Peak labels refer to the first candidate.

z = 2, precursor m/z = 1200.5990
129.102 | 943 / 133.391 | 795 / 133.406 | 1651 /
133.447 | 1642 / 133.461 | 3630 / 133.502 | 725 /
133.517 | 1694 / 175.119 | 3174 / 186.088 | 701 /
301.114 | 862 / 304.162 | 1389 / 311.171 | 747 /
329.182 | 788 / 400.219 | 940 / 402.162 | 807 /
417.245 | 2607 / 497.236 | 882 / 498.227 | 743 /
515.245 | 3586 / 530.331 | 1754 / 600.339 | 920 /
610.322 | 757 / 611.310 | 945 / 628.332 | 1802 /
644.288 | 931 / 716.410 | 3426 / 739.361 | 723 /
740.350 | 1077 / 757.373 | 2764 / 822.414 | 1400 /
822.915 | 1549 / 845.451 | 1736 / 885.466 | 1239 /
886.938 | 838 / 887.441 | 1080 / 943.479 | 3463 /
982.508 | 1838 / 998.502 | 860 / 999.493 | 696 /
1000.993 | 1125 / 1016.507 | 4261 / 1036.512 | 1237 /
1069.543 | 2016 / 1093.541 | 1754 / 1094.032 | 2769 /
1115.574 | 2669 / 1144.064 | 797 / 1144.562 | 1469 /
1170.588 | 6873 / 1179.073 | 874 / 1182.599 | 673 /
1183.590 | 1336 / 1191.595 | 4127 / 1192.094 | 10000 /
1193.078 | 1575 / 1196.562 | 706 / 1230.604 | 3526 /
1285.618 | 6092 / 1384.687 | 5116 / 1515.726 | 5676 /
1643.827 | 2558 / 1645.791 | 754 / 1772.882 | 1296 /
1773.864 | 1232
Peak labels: 175.119 y1+ | 304.162 y2+ | 417.245 y3+ | 530.331 y4+ | 716.410 y5+ | 845.451 y6+ | 982.508 y7+ | 1069.543 y8+ | 1170.588 y9+ | 1285.618 y10+ | 1384.687 y11+ | 1515.726 y12+ | 1643.827 y13+ | 822.414 y13++ | 886.938 y14++ | 943.479 y15++ | 1000.993 y16++ | 1036.512 y17++ | 1093.541 y18++ | 1144.064 y19++ | 329.182 b3+ | 400.219 b4+ | 515.245 b5+ | 628.332 b6+ | 757.373 b7+ | 885.466 b8+ | 1016.507 b9+ | 1115.574 b10+ | 1230.604 b11+ | 311.171 b3-H2O+ | 497.236 b5-H2O+ | 610.322 b6-H2O+ | 611.310 b6-NH3+ | 739.361 b7-H2O+ | 740.350 b7-NH3+ | 998.502 b9-H2O+ | 600.339 a6+ | 1191.595 prec-H2O++ | 1192.094 prec-NH3++ | 186.088 int(NA) | 301.114 int(NAD) | 402.162 int(TNAD) | 822.915 y13++ isotope | 887.441 y14++ isotope | 1144.562 y19++ isotope
Suggested sequence: LTNADLEKMVDTSHEWIIER
Est. probability: 0.99
Elemental formula: C104H166N28O35S | Theoretical neutral mass: 2399.1791 Da | Precursor error: +1.8 ppm | Matched intensity: 81% | Bonds covered: 19 of 19 | Taxon: Akkermansia muciniphila | Neutral mass: 2399.183 Da | Order taken from the database: none

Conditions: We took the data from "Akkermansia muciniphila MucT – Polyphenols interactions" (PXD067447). The sample was obtained from Akkermansia muciniphila ATCC BAA-835. Sample conditions: strain: MucT (ATCC BAA-835); material: cells; medium: basal medium; treatment: vehicle control; time: 21 h. Proteins were digested with trypsin. Instrument: Orbitrap Exploris 480, HCD.